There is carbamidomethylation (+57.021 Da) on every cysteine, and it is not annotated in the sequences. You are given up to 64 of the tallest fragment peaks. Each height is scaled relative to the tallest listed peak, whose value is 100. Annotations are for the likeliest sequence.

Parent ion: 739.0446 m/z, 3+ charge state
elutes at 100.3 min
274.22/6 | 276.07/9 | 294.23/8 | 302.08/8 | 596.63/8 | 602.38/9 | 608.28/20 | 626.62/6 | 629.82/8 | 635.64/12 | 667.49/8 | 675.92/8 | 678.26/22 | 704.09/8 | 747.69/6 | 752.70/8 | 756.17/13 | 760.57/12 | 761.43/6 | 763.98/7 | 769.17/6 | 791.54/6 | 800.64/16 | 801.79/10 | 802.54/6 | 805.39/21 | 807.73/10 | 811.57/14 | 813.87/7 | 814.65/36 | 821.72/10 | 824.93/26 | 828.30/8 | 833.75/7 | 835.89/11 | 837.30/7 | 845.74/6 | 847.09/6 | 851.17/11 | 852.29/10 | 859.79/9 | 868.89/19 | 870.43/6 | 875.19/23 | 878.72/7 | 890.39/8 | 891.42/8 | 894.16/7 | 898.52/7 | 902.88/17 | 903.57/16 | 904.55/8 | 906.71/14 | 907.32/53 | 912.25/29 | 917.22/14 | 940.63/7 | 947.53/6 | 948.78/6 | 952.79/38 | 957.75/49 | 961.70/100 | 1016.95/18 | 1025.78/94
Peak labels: 294.23: y2 +QF, 608.28: y5 +QSV, 635.64: y11++, 907.32: y16++, 957.75: y17++ +T, 302.08: b2 +DW, 675.92: b11++, 868.89: b15++, 912.25: b16++ +S, 961.70: b17++ +V, 1025.78: b18++ +Q, 276.07: y2-H2O, 274.22: a2
Interpretation: DWTPFNGKKLYGSIQSVQF (prob. 99%)
Error: +0.5 ppm | Cleavages seen: 9 of 18 | Taxon: Schizosaccharomyces pombe | Observed mass: 2214.112 Da | Order not shown by the fragments: D1-W2, P4-K8, K9-Y11, G12-I14

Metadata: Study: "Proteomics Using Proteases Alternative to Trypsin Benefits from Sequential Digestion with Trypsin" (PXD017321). Sample origin: Schizosaccharomyces pombe OY26. Recorded for this sample: strain: oy26; material: whole cell lysate; extract: in-gel digest with AspN. The digesting enzyme was Asp-N. Recorded with CID fragmentation (instrument: LTQ Orbitrap Elite). Fragment masses are of low resolution, good to about 0.5 m/z.